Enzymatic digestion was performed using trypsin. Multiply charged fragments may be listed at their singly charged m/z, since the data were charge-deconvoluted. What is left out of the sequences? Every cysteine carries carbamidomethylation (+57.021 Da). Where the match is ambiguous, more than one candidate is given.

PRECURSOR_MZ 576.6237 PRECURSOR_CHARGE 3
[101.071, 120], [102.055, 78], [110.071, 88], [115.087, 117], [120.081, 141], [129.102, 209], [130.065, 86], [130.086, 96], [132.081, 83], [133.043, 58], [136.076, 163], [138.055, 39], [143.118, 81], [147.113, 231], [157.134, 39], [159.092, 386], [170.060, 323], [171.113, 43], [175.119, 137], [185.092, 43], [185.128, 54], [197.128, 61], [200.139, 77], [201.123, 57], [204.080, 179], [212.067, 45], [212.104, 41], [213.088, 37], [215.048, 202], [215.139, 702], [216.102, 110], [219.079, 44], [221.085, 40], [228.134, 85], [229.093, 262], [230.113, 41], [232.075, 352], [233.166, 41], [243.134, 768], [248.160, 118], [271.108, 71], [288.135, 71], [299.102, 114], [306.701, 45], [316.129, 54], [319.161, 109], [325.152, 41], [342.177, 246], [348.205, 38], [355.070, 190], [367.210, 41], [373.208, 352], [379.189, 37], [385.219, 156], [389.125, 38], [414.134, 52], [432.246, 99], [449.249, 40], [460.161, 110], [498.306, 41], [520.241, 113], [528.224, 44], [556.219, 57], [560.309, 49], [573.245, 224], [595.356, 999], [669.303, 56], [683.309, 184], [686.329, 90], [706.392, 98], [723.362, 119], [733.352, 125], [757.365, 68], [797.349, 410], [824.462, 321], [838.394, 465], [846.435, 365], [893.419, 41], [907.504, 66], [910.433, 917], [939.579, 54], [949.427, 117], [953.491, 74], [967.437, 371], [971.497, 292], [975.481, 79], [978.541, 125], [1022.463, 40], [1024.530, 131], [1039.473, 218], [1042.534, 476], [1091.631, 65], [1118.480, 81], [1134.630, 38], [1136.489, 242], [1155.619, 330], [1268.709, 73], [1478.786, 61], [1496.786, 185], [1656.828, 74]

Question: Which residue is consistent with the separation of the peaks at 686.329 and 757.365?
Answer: Observed difference: 71.036. Matching residue: alanine (A). Residue mass: 71.037.

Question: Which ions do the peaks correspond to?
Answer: 147.113 is y1 | 248.160 is y2 | 385.219 is y3 | 498.306 is y4 | 595.356 is y5 | 824.462 is y7 | 971.497 is y8 | 1042.534 is y9 | 1155.619 is y10 | 1268.709 is y11 | 1496.786 is y13 | 1656.828 is y14 | 232.075 is b2 | 460.161 is b4 | 573.245 is b5 | 686.329 is b6 | 757.365 is b7 | 129.102 is y1-H2O | 130.086 is y1-NH3 | 367.210 is y3-H2O | 706.392 is y6-NH3 | 907.504 is y8-CH4SO | 953.491 is y8-H2O | 978.541 is y9-CH4SO | 1024.530 is y9-H2O | 1478.786 is y13-H2O | 556.219 is b5-NH3 | 669.303 is b6-NH3 | 204.080 is a2 | 342.177 is internal NNI | 348.205 is internal PLH | 389.125 is internal CNN | 449.249 is internal PLHT | 101.071 is immonium Q | 110.071 is immonium H | 133.043 is immonium C(cam)

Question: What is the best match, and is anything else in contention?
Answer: {"ACNNILAM[Oxidation]TQPLHTK": "99%"}

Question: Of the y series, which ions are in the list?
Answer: y1, y2, y3, y4, y5, y7, y8, y9, y10, y11, y13 and y14.

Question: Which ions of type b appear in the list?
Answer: b2, b4, b5, b6 and b7.